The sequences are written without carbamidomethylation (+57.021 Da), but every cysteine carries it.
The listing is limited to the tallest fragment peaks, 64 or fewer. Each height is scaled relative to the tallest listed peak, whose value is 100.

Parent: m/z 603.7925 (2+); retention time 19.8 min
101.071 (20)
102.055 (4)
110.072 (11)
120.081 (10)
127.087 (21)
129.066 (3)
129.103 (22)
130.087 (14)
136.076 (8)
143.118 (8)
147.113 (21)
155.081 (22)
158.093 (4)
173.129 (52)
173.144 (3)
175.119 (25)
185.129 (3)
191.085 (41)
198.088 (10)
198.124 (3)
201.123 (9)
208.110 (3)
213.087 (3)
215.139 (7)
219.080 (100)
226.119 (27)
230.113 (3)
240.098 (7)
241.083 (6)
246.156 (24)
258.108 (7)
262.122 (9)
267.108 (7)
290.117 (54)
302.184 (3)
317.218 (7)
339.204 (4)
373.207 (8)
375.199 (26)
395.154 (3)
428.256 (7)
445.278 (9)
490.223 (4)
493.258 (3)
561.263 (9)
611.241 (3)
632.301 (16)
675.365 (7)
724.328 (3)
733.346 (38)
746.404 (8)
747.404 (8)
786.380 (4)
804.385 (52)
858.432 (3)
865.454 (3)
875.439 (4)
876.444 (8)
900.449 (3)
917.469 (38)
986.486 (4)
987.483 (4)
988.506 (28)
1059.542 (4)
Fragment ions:
175.119 → y1
246.156 → y2
375.199 → y3
490.223 → y4
561.263 → y5
632.301 → y6
733.346 → y7
804.385 → y8
917.469 → y9
988.506 → y10
1059.542 → y11
219.080 → b2
290.117 → b3
158.093 → y1-17
786.380 → y8-18
900.449 → y9-17
155.081 → b2-64
226.119 → b3-64
339.204 → b4-64
191.085 → a2
262.122 → a3
185.129 → int. AL
258.108 → int. AAD
102.055 → Imm-E
ID: M(ox)AALATAADEAR 99%
Modifications: oxidation on M1
Calculated mass: 1205.5710 Da
Error: -0.5 ppm
Explained intensity: 61%
Cleavages seen: 11 of 11
Protein: Transketolase (PTTT1_LOCUS46362, A0A8J9SVE5)
Taxon: Phaeodactylum tricornutum
Measured neutral mass: 1205.570 Da
Order not fixed by the main ion series: none
Further peaks fit a co-eluting peptide: SLQEATEQGIK (2+, m/z 602.31): y1 147.113, b2 201.123, y3 317.218, y4 445.278, y6 675.365, y7 746.404

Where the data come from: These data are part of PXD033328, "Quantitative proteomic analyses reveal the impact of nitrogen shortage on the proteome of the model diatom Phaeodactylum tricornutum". The sample material stems from Phaeodactylum tricornutum. The sample: strain: Pt1 CCMP2561; material: cells; time: 7 days. The protease used was trypsin. Recorded with HCD fragmentation (instrument: Q Exactive HF).